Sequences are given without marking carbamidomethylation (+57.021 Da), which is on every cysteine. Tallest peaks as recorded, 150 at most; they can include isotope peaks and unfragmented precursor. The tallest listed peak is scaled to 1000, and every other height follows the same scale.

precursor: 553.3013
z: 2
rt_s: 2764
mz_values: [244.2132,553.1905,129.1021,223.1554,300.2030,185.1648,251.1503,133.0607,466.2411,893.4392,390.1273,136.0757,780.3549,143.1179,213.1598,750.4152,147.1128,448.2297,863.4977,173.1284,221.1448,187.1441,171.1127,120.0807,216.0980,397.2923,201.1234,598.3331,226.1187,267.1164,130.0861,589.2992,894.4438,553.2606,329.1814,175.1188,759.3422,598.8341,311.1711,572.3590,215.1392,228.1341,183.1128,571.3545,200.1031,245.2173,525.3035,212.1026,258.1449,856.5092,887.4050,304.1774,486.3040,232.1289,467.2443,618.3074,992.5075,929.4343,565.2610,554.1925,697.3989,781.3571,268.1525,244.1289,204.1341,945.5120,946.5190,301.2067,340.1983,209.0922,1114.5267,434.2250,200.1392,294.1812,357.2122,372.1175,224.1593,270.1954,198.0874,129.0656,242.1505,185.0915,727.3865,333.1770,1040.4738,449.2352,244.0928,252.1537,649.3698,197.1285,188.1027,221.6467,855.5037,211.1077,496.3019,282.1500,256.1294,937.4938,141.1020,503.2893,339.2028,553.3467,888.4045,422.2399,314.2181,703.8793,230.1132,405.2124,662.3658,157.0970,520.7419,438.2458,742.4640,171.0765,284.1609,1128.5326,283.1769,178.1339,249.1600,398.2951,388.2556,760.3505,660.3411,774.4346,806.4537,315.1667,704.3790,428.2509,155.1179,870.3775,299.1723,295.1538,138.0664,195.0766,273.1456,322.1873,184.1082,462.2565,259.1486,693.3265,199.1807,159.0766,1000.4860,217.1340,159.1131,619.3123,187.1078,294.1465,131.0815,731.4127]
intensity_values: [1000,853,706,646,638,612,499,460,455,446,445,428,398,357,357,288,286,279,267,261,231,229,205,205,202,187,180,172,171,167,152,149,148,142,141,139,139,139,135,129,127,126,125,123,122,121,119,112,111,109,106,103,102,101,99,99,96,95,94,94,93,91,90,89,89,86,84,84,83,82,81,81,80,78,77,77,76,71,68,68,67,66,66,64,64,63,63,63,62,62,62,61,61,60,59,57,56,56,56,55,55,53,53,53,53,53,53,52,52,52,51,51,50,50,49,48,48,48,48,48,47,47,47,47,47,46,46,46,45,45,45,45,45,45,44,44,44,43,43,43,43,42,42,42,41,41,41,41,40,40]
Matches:
- IVISQMTEGK [0.99]
Elemental formula: C47H84N12O16S
Calculated monoisotopic mass: 1104.5849 Da
Error: +2.8 ppm
Intensity explained: 18%
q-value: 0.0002
Organism: Entamoeba histolytica
Precursor neutral mass: 1104.588 Da
Order taken from the database: none
Peak labels: 129.10 (y1-H2O), 185.16 (a2), 893.44 (y8), 780.35 (y7), 213.16 (b2), 147.11 (y1), 130.09 (y1-NH3), 894.44 (y8 isotope), 992.51 (y9), 565.26 (y5), 781.36 (y7 isotope), 204.13 (y2), 434.23 (y4), 333.18 (y3), 315.17 (y3-H2O), 693.33 (y6), 187.11 (y2-NH3)

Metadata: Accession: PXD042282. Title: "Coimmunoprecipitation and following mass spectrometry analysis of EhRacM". The origin of the sample is Entamoeba histolytica HM-1:IMSS. Experimental condition: strain: HM-1:IMSS; material: trophozoites; genotype: empty vector (pEhEx-HA mock); treatment: DSP crosslinking; medium: BIS medium; extract: anti-HA co-immunoprecipitation eluate. Protein digestion was performed with trypsin. Recorded on Orbitrap Fusion Lumos.